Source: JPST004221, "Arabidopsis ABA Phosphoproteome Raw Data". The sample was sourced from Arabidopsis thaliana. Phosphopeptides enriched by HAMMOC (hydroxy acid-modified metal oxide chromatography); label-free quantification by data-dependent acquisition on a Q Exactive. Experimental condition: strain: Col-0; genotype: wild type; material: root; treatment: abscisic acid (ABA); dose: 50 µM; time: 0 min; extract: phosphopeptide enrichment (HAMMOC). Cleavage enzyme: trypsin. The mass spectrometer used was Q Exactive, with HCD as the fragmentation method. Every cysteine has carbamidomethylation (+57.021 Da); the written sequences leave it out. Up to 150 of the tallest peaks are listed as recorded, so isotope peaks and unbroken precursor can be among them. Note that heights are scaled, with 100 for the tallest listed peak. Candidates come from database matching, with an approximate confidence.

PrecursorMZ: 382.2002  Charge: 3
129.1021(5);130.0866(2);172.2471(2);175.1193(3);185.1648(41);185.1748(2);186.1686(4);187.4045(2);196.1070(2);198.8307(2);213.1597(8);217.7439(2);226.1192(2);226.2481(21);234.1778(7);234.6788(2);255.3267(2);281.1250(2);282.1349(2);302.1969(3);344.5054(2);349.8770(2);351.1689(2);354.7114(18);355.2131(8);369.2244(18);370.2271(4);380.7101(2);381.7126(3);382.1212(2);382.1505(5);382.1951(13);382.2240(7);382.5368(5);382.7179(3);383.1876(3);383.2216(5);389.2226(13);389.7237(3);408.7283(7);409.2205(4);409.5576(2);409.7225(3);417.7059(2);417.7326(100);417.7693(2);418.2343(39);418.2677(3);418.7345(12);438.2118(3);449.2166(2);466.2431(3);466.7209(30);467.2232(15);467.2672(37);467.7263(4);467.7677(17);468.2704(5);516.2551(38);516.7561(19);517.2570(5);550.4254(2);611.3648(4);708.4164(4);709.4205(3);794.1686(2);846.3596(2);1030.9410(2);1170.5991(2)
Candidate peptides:
* LVGS[Phospho]PNKPPR (prob. 99%)
Precursor mass error: -1.2 ppm | Intensity explained: 75% | Bond coverage: 7 of 9 | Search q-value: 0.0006 | Measured neutral mass: 1143.579 Da
Explained peaks: 175.1193 is y1, 185.1648 is a2, 186.1686 is a2 isotope, 213.1597 is b2, 344.5054 is y9+++, 354.7114 is y6++, 355.2131 is y6++ isotope, 369.2244 is y3, 370.2271 is y3 isotope, 389.2226 is y7-H3PO4++, 389.7237 is y7-H3PO4++ isotope, 417.7326 is y8-H3PO4++, 418.2343 is y8-H3PO4++ isotope, 418.7345 is y8-H3PO4++ 2nd isotope, 438.2118 is y7++, 466.7209 is y8++, 467.2232 is y8++ isotope, 467.2672 is y9-H3PO4++, 467.7263 is y8++ 2nd isotope, 467.7677 is y9-H3PO4++ isotope, 468.2704 is y9-H3PO4++ 2nd isotope, 516.2551 is y9++, 516.7561 is y9++ isotope, 517.2570 is y9++ 2nd isotope, 611.3648 is y5, 708.4164 is y6, 709.4205 is y6 isotope